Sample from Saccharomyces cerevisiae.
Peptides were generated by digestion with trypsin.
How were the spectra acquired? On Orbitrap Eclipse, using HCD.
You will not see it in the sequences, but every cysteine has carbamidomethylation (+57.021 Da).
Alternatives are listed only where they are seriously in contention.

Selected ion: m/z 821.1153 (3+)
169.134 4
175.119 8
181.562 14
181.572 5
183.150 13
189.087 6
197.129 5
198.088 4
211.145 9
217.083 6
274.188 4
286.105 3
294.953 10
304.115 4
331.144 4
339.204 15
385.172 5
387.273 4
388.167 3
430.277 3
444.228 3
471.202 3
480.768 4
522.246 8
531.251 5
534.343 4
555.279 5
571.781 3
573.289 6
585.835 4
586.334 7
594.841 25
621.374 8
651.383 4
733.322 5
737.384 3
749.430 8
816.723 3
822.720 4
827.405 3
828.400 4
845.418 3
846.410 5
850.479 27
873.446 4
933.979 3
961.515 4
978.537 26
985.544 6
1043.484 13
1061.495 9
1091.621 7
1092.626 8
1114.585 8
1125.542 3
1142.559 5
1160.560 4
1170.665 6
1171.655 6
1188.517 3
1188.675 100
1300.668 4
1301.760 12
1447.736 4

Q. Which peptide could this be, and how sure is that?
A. SESVK(ac)CINTVIPLQTQSFIVR
Est. probability: 99%
Lower-ranked matches: n/a

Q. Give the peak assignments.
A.
175.119  y1
183.150  IP-CO internal
189.087  a2
211.145  IP internal
217.083  b2
274.188  y2
286.105  b3-H2O
304.115  b3
331.144  K(ac)C internal
339.204  PLQ internal
385.172  b4-H2O
387.273  y3
388.167  CIN internal
444.228  K(ac)CI internal
480.768  y8-H2O^2+
522.246  b9-H2O^2+
531.251  b9^2+
534.343  y4
555.279  b5-H2O
571.781  b10-H2O^2+
573.289  b5
585.835  y10-H2O^2+
586.334  y10-NH3^2+
594.841  y10^2+
621.374  y5
651.383  y11^2+
733.322  b6
749.430  y6
828.400  b7-H2O
846.410  b7
850.479  y7
961.515  y8-NH3
978.537  y8
1043.484  b9-H2O
1061.495  b9
1091.621  y9
1092.626  y9 isotope
1142.559  b10-H2O
1160.560  b10
1170.665  y10-H2O
1171.655  y10-NH3
1188.675  y10
1301.760  y11

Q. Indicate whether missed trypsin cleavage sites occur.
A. Missed sites: 0.

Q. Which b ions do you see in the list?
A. b2, b3, b5, b6, b7, b9 and b10.

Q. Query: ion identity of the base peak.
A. It is y10 at m/z 1188.675: the last 10 residues (PLQTQSFIVR), charge 1+.

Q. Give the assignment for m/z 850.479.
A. The ion observed at m/z 850.479 is y7. It represents the last 7 residues (TQSFIVR), charge 1+.